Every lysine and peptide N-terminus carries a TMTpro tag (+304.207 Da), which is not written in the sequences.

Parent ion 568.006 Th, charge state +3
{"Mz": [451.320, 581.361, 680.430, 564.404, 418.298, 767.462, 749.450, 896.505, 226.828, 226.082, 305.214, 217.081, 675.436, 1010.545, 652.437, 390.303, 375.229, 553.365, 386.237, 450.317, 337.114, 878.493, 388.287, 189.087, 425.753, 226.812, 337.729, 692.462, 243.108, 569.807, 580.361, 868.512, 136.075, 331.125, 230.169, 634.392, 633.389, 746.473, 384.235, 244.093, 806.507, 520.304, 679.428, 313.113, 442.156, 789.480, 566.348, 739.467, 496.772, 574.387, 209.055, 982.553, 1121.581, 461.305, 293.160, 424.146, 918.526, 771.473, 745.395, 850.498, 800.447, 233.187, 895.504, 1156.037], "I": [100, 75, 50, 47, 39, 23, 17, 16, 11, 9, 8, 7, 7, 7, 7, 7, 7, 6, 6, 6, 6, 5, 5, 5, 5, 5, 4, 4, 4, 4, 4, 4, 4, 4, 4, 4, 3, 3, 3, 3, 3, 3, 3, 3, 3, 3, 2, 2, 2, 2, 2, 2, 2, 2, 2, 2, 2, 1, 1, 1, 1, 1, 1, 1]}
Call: LYVSENQLK, probability 99%
Elemental formula: C65[13C]14H130N14[15N]4O22
Calculated monoisotopic mass: 1700.9958 Da
Intensity explained: 81%
Bond coverage: 8 of 8
Assigned peaks: 451.320 [y(1)], 581.361 [b(2)], 680.430 [b(3)], 564.404 [y(2)], 418.298 [b(1)], 767.462 [b(4)], 749.450 [b(4)-H2O], 896.505 [b(5)], 226.082 [int(EN-H2O)], 305.214 [cleaved tag], 217.081 [int(SE)], 675.436 [y(3)-NH3], 1010.545 [b(6)], 652.437 [a(3)], 390.303 [a(1)], 553.365 [a(2)], 878.493 [b(5)-H2O], 189.087 [int(SE-CO)], 692.462 [y(3)], 243.108 [int(NQ)], 868.512 [a(5)], 136.075 [imm(Y)], 331.125 [int(SEN)], 244.093 [int(EN)], 806.507 [y(4)], 313.113 [int(SEN-H2O)], 789.480 [y(4)-NH3], 739.467 [a(4)], 982.553 [a(6)], 1121.581 [b(7)-NH3], 918.526 [y(5)-NH3]

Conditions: Cleaved with trypsin. The instrument used was Orbitrap Fusion Lumos.